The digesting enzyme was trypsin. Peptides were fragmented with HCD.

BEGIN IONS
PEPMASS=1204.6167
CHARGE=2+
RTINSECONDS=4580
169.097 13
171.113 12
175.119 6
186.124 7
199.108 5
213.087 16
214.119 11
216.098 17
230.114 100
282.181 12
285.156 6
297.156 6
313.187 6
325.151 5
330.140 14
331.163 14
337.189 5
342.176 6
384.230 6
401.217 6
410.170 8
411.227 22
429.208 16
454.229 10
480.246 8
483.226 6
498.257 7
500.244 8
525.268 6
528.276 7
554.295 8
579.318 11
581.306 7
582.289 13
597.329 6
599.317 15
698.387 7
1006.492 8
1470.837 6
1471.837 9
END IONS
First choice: AVSQNVVPALESVFFDLNFTPN
Confidence: 90%
Mods: none | Molecular formula: C111H166N26O34 | Theoretical neutral mass: 2407.2060 Da | Error: +5.3 ppm | Share of listed intensity explained: 76% | Bond coverage: 6 of 21 | Cleavage: one end was not made by the enzyme
Fragment ions: 169.097 = internal PA; 171.113 = b2; 186.124 = internal NV-CO; 199.108 = internal TP; 213.087 = y2-NH3; 214.119 = internal NV; 216.098 = internal SQ; 230.114 = y2; 282.181 = internal PAL; 313.187 = internal NVV; 330.140 = internal SQN; 331.163 = y3; 342.176 = internal QNV; 410.170 = internal FFD; 411.227 = internal PALE; 429.208 = internal VSQN; 483.226 = b5-NH3; 498.257 = internal PALES; 500.244 = b5; 581.306 = b6-H2O; 582.289 = b6-NH3; 597.329 = internal PALESV; 599.317 = b6; 698.387 = b7